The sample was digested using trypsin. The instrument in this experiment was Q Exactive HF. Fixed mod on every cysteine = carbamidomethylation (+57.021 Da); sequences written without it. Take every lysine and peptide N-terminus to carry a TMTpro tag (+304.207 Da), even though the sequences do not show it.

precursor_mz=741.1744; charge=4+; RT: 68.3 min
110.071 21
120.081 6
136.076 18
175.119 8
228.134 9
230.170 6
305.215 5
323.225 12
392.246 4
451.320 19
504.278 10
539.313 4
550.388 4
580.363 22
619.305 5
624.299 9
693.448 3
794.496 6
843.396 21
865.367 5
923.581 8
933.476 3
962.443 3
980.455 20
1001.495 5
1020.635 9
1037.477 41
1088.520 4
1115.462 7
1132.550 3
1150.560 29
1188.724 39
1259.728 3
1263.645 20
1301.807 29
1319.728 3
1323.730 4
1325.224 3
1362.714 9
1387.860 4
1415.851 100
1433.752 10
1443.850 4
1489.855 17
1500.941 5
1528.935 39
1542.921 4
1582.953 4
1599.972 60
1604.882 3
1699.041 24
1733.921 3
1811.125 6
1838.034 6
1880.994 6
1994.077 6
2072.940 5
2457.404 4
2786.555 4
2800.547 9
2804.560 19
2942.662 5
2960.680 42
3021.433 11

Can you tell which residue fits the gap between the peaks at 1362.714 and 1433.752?
The residue mass of alanine (A) is 71.037, which matches the gap of 71.038.

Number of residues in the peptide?
Its length is 22 residues.

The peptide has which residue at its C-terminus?
R (arginine).

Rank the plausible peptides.
EKGPPALNIAVLLGHSHDVTER
P(correct): 99%

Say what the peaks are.
175.119,y1
504.278,y4
619.305,y5
843.396,y7
980.455,y8
1037.477,y9
1150.560,y10
1263.645,y11
1362.714,y12
1433.752,y13
923.581,b3
1020.635,b4
1188.724,b6
1301.807,b7
1415.851,b8
1528.935,b9
1599.972,b10
1699.041,b11
962.443,y8-H2O
1132.550,y10-H2O
1582.953,b10-NH3
1387.860,a8
1500.941,a9
228.134,int(LN)
110.071,imm. H
305.215,intact tag

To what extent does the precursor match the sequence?
-0.3 ppm, based on a calculated m/z of 741.1746.